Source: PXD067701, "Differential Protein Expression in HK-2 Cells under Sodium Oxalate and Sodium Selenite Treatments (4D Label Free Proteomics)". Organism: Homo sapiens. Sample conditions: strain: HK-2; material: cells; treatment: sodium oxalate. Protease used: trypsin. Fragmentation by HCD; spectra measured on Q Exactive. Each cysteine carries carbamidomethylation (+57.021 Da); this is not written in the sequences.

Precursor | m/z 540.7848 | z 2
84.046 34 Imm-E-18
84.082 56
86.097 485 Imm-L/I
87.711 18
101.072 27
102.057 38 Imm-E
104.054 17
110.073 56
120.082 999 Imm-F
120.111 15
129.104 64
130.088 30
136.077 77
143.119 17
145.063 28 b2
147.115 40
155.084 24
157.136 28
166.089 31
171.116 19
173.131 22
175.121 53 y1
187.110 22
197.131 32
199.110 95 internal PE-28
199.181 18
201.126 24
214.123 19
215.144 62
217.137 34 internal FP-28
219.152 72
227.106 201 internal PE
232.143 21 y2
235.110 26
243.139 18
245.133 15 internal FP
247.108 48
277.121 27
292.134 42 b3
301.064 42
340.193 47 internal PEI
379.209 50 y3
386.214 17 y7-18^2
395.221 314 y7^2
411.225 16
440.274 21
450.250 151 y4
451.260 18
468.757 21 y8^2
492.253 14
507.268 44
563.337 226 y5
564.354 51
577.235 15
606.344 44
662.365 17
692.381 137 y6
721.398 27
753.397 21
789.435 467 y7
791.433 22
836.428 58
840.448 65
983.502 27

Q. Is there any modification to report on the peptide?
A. Modifications to report: none.

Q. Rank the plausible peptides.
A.
1. SGFPEIAFGR (prob. 99%)

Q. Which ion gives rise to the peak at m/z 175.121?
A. The peak at m/z 175.121 comes from y1, that is, the last residue (R), charge 1+.

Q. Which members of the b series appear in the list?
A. b2 and b3.

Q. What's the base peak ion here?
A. The peak at m/z 120.082 is assigned to Imm-F, which represents the immonium ion of phenylalanine.